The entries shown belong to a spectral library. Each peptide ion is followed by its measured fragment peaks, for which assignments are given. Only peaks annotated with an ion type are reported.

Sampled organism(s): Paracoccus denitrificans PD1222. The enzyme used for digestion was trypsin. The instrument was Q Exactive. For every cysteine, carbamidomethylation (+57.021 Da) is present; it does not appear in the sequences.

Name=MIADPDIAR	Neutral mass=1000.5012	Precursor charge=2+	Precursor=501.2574
mz | Height | Ion
--- | --- | ---
217.137 | 1000 | a2
571.321 | 631 | y5
86.097 | 607 | Imm-L/I
757.385 | 238 | y7
104.053 | 207 | Imm-M
70.066 | 202 | Imm-P
245.132 | 168 | b2
175.119 | 135 | y1
359.241 | 130 | y3
686.342 | 64 | y6
88.040 | 45 | Imm-D
870.465 | 41 | y8
112.088 | 41 | Imm-R-NH3
Confidence: very high

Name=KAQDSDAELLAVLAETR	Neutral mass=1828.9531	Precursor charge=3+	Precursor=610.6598
mz | Height | Ion
--- | --- | ---
589.331 | 1000 | y5
476.247 | 974 | y4
958.449 | 955 | b9
759.439 | 897 | y7
845.365 | 856 | b8
688.401 | 759 | y6
276.167 | 542 | y2
405.210 | 267 | y3
872.522 | 257 | y8
1142.570 | 224 | b11
479.728 | 191 | b9²⁺
175.119 | 177 | y1
716.321 | 146 | b7
536.274 | 138 | b10²⁺
1071.537 | 126 | b10
185.129 | 117 | int(LA)
143.118 | 107 | int(AV-CO)
571.790 | 106 | b11²⁺
645.283 | 101 | b6
171.113 | 89 | int(AV)
259.141 | 84 | y2-NH3
Confidence: very high

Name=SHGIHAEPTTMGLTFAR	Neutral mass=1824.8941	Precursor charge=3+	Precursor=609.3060
mz | Height | Ion
--- | --- | ---
664.378 | 1000 | y6
732.343 | 538 | b7
795.419 | 432 | y7
494.274 | 380 | y4
225.098 | 379 | b2
896.466 | 361 | y8
1094.568 | 266 | y10
366.675 | 260 | b7²⁺
266.635 | 227 | b5²⁺
532.265 | 179 | b5
603.300 | 173 | b6
607.358 | 172 | y5
415.202 | 161 | b8²⁺
507.244 | 160 | b10-H2O²⁺
997.516 | 158 | y9
302.154 | 154 | b6²⁺
456.720 | 149 | b9-H2O²⁺
171.113 | 135 | int(GI)
393.224 | 126 | y3
175.119 | 111 | y1
282.119 | 106 | b3
199.108 | 101 | int(PT)
181.097 | 100 | int(PT-H2O)
547.788 | 96 | y10²⁺
308.172 | 94 | int(HGI)
395.205 | 89 | b4
704.348 | 85 | a7
1013.479 | 80 | b10-H2O
338.146 | 69 | int(HAE)
379.210 | 61 | int(GIHA)
465.724 | 57 | b9²⁺
516.249 | 57 | b10²⁺
Confidence: very high